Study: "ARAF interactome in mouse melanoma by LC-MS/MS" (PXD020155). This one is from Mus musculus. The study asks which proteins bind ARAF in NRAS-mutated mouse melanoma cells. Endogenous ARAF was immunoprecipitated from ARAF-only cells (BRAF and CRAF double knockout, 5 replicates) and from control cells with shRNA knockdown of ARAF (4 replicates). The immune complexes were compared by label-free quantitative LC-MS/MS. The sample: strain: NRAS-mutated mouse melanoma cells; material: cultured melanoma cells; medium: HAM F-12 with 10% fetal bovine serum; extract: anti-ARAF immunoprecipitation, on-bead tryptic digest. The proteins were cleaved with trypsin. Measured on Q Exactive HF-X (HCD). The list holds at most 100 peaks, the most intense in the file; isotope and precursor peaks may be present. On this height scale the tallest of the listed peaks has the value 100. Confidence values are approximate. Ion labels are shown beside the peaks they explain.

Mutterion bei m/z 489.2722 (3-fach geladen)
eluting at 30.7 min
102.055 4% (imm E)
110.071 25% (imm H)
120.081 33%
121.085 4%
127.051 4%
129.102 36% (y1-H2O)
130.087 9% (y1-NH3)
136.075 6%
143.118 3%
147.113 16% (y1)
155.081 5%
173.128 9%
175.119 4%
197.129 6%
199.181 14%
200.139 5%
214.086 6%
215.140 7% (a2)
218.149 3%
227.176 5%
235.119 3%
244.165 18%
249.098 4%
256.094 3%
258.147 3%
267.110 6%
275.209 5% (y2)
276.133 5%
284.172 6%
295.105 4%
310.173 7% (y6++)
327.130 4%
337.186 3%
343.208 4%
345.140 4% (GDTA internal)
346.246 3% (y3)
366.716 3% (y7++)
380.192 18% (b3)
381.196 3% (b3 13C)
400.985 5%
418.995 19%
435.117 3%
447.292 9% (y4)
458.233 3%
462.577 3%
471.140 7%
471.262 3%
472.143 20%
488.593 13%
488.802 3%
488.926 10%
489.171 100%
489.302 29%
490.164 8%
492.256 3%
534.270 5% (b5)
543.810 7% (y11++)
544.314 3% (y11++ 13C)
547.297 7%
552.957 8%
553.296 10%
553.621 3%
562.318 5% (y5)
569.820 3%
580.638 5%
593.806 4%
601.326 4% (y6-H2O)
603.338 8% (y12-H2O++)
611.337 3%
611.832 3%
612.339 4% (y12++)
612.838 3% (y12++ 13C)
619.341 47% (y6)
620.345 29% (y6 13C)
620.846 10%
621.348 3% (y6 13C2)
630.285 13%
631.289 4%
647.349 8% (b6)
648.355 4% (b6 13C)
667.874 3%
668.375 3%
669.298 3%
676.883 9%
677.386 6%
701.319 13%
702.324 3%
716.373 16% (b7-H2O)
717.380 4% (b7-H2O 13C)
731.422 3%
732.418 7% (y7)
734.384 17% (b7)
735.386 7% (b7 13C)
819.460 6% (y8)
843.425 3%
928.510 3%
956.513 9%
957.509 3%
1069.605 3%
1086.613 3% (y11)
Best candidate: IEHPGLSIGDTAKK (prob. 99%)
Mods: none
Elemental formula: C64H108N18O21
Calculated mass: 1464.7936 Da
Mass error: +0.8 ppm
Intensity explained: 39%
Backbone bonds with an ion: 11 of 13
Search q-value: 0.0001
From protein: High mobility group protein B2 (Hmgb2, P30681)
Protein positions: 115-128
Measured neutral mass: 1464.795 Da
Order taken from the database: I1-E2, P4-G5